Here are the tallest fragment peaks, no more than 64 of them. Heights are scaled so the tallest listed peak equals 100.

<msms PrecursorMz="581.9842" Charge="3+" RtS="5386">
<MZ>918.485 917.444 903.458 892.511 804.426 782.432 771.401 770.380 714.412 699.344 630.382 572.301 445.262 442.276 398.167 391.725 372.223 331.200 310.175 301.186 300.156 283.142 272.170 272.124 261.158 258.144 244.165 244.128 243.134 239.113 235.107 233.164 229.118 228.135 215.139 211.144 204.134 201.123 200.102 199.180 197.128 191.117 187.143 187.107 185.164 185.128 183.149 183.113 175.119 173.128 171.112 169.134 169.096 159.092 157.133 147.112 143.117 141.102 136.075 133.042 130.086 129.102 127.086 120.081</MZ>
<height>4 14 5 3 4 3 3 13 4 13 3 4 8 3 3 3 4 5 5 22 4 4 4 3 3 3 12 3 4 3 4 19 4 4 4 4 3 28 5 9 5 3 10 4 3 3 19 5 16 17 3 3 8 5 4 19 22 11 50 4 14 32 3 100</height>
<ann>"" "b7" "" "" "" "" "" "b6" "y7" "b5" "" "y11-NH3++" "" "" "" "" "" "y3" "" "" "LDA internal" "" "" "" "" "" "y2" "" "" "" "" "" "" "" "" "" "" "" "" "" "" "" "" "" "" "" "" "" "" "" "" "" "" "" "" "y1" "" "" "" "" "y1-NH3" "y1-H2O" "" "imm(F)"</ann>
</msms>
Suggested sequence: (cam)-RQELDAFLAQALSPK (moderate)

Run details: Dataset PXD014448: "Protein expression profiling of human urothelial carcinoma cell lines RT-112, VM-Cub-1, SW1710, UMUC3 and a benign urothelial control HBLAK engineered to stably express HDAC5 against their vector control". Organism of origin: Homo sapiens. Experimental condition: strain: RT-112; material: cultured cells; genotype: HDAC5 overexpression (lentiviral); health: urothelial carcinoma; medium: DMEM GlutaMAX with 10% fetal calf serum. Digestion enzyme: trypsin. The spectra come from Q Exactive, and fragmentation was by HCD.